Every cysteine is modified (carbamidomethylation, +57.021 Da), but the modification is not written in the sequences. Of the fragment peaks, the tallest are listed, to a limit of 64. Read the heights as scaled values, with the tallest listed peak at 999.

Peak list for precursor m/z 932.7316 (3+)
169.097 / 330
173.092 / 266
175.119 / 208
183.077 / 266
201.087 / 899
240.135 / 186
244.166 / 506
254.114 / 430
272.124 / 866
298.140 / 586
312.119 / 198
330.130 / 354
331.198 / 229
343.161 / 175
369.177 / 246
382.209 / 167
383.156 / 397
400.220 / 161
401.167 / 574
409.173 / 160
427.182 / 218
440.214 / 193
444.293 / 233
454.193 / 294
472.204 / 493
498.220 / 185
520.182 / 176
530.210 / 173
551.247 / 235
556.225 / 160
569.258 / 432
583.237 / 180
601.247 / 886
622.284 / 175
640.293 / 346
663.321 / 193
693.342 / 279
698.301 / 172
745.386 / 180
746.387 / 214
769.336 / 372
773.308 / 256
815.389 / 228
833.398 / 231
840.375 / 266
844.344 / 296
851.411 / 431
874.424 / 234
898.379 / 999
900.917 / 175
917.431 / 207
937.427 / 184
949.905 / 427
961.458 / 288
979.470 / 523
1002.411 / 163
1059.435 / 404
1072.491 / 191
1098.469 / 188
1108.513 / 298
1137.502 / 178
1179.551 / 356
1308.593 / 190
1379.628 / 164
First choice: EAAEAEPAEPSS[+79.9663]PAAEAEGASASSTSSPK (prob. 0.80); else EAAEAEPAEPS[+79.9663]SPAAEAEGASASSTSSPK (prob. 0.15)
Too few site-determining ions to place the modification firmly.
Species: Mus musculus
Precursor neutral mass: 2795.173 Da
Explained peaks for the leading candidate:
mz,ion
169.097,internal-PA
173.092,a2
183.077,b2-18
201.087,b2
240.135,internal-PAA
244.166,y2
254.114,b3-18
272.124,b3
298.140,internal-AEP
312.119,internal-EAE-18
330.130,internal-EAE
331.198,y3
343.161,internal-AAEA
369.177,internal-AEPA
383.156,b4-18
400.220,y4-18
401.167,b4
427.182,internal-EAEP
440.214,internal-PAAEA
454.193,b5-18
472.204,b5
520.182,internal-PSS[+79.9663]PA
569.258,internal-PAAEAE
583.237,b6-18
601.247,b6
693.342,y7
698.301,b7
769.336,b8
833.398,y9-18
851.411,y9
898.379,b9
900.917,y20-98^2+
949.905,y20^2+
961.458,y11-18
979.470,y11
1098.469,y23^2+
1108.513,y12
1179.551,y13
1308.593,y14
1379.628,y15

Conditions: Derived from Mus musculus. Conditions of this sample: material: cerebellar neural progenitor cells (primary culture); extract: phosphopeptides. Cleaved with trypsin. The spectra were recorded on LTQ Orbitrap Elite.